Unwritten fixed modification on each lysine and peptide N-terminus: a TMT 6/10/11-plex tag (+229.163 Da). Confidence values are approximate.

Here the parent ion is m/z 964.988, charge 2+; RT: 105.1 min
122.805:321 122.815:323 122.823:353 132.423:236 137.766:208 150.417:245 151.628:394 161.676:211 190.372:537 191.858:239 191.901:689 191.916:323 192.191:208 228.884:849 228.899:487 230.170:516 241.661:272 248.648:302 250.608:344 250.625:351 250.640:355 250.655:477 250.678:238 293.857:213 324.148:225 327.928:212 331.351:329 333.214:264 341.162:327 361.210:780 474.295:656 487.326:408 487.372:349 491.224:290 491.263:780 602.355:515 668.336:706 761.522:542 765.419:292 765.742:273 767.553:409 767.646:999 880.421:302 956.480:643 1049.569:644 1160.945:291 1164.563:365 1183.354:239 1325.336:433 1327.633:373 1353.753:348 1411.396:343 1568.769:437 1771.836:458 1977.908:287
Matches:
1. MIQYGLNPDTAYSAR [fairly confident, 90%]
Calculated monoisotopic mass: 1927.9665 Da | Matched intensity: 29% | Bonds covered: 6 of 14 | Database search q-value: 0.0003 | Organism: Lacticaseibacillus rhamnosus | Observed mass: 1927.961 Da | Order not fixed by the main ion series: G5-N7, P8-D9, T10-R15
Ions assigned:
ion	m/z
whole tag	230.170
a1	333.214
b1	361.210
b2	474.295
b3	602.355
y6	668.336
b4	765.419
y8	880.421
precursor-NH3++	956.480
b7	1049.569
y11	1164.563
y12	1327.633
y14	1568.769

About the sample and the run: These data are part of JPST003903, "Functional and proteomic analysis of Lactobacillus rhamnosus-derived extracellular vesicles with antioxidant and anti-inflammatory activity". Material from Lacticaseibacillus rhamnosus was analysed. The sample: strain: BS-Pro-8 (KCTC 15876BP); material: bacterial vesicles (extracellular vesicles and cell-derived vesicles, pooled); method: TMT 6-plex, nano-LC C18, Orbitrap Exploris 480; tmt channels: extracellular vesicles and cell-derived vesicles. The peptides come from proteins digested with trypsin. Acquired with HCD fragmentation.